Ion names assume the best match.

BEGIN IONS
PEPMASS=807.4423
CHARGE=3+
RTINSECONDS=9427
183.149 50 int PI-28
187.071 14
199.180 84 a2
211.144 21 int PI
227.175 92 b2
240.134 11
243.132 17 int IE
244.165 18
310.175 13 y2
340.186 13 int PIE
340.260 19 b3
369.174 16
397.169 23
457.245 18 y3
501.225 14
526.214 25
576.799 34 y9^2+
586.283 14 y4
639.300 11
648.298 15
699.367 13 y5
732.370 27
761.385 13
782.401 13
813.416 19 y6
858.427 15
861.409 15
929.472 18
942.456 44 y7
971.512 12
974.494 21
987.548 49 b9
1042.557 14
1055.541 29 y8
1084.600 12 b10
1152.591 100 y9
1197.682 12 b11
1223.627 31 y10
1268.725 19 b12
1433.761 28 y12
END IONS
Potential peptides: {"IIIFGAEKDPIAPIENLEFYK": "99%"}
Mods: none; Error: +0.5 ppm; Cleavages seen: 13 of 20; Source protein: Lipid droplet hydrolase 1 (LDH1, P38139); Organism: Saccharomyces cerevisiae; Observed mass: 2419.305 Da

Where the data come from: The sample derives from Saccharomyces cerevisiae. Experimental condition: material: whole cell lysate, affinity pulldown eluate; medium: YPD; time: mid-exponential phase. Proteolytic enzyme: trypsin. Acquired on Q Exactive.